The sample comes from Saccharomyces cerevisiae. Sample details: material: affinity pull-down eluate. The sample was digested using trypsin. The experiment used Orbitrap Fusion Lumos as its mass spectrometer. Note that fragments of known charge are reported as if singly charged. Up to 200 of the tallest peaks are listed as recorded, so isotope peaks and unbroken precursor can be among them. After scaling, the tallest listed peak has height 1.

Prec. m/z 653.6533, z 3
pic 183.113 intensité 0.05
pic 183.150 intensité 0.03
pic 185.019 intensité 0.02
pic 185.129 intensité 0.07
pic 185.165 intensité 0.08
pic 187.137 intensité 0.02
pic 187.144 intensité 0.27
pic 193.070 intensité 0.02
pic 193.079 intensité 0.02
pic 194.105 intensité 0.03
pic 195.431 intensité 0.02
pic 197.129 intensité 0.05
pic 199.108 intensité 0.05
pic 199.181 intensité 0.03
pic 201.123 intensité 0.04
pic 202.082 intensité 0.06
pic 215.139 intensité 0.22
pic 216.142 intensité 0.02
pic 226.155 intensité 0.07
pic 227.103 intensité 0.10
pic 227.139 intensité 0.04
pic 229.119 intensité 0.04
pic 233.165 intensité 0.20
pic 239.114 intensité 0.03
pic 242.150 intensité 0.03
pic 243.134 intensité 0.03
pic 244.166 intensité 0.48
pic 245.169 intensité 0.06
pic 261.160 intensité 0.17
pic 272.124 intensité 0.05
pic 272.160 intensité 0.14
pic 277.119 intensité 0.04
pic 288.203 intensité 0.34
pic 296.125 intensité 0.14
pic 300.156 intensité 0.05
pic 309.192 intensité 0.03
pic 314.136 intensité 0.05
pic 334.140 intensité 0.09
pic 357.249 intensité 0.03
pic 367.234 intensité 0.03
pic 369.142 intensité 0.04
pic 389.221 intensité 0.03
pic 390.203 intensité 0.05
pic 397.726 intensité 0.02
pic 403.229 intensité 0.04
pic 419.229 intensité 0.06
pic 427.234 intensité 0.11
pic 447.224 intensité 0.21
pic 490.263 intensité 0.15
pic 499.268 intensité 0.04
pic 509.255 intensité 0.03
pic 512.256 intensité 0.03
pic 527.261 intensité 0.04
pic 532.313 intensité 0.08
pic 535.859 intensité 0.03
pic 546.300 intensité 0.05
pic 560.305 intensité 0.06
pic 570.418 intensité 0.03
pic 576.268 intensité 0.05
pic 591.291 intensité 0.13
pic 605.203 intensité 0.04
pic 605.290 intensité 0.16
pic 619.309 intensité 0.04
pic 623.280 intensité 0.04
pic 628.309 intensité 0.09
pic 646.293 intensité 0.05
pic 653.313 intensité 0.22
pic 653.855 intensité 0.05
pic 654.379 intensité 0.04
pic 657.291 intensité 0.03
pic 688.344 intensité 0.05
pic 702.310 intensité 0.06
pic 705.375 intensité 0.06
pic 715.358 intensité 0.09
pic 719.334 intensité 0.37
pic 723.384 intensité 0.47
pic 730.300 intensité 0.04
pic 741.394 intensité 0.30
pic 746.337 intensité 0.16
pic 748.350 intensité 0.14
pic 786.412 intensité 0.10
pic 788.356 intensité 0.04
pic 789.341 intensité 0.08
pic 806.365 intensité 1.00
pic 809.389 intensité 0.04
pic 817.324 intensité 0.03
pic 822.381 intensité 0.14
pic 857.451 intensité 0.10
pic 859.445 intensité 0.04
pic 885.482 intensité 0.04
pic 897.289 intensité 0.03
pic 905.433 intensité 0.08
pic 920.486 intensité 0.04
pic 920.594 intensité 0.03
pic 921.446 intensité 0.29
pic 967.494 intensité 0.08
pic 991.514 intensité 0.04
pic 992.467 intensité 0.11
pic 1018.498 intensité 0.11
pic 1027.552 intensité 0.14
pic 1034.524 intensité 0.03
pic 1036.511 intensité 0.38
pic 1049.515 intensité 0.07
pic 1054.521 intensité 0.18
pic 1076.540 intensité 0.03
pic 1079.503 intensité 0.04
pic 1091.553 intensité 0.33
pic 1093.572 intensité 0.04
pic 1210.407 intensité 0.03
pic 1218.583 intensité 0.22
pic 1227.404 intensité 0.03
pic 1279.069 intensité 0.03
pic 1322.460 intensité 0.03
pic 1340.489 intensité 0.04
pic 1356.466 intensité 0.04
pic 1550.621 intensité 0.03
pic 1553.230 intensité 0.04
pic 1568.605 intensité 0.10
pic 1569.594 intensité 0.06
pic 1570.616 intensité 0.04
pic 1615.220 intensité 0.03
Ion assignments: 288.20 y2; 403.23 y3; 490.26 y4; 605.29 y5; 719.33 y6; 806.37 y7; 905.43 y8; 992.47 y9; 243.13 b2; 390.20 b3; 527.26 b4; 628.31 b5; 741.39 b6; 967.49 b8; 1054.52 b9; 702.31 y6-NH3; 788.36 y7-H2O; 789.34 y7-NH3; 509.26 b4-H2O; 723.38 b6-H2O; 1036.51 b9-H2O; 215.14 a2; 499.27 a4; 199.11 int(PE-CO); 201.12 int(DL-CO); 202.08 int(SN); 227.10 int(PE); 229.12 int(DL); 233.17 int(IF-CO); 239.11 int(HT); 261.16 int(IF); 296.13 int(PES-H2O); 314.14 int(PES); 216.14 a2 isotope
Putative peptide: EIFHTLPESVSNDSDLR
Confidence in the match: 99%
Modified residues: none | Chemical formula: C84H131N23O31 | Theoretical neutral mass: 1957.9381 Da | Error: -0.0 ppm | Protein match: Vacuolar protein sorting-associated protein 53 (VPS53, P47061) | Organism: Saccharomyces cerevisiae | Order taken from the database: E1-I2, P7-E8, L16-R17